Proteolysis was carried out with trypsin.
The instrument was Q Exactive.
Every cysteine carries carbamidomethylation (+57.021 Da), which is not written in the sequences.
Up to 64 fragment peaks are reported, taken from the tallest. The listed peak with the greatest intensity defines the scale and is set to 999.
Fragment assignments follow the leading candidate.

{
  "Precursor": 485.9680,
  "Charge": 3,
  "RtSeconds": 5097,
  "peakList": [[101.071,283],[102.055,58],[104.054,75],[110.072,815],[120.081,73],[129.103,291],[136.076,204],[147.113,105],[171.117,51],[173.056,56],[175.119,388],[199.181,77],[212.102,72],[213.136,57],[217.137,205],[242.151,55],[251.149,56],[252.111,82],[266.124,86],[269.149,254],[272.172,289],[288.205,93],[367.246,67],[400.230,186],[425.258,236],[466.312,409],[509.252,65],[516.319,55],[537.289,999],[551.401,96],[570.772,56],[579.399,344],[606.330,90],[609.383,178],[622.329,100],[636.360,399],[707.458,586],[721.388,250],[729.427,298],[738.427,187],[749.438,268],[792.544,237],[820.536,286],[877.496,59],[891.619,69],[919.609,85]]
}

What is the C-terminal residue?
R, arginine.

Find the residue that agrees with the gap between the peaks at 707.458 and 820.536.
The match is leucine or isoleucine (L/I): gap 113.078, residue mass 113.084.

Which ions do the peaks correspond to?
175.12 y1, 272.17 y2, 400.23 y3, 537.29 y4, 269.15 y4++, 636.36 y5, 749.44 y6, 877.50 y7, 367.25 b3, 466.31 b4, 579.40 b5, 707.46 b6, 820.54 b7, 919.61 b8, 551.40 a5, 792.54 a7, 891.62 a8, 242.15 internal-LQ, 266.12 internal-HQ, 101.07 imm(Q), 110.07 imm(H)

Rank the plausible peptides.
RPLVLQLVHQPR
Confidence: 99%

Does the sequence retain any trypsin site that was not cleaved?
It has none.

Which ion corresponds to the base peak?
m/z 537.289 is labelled y4, which refers to the last 4 residues (HQPR), charge 1+.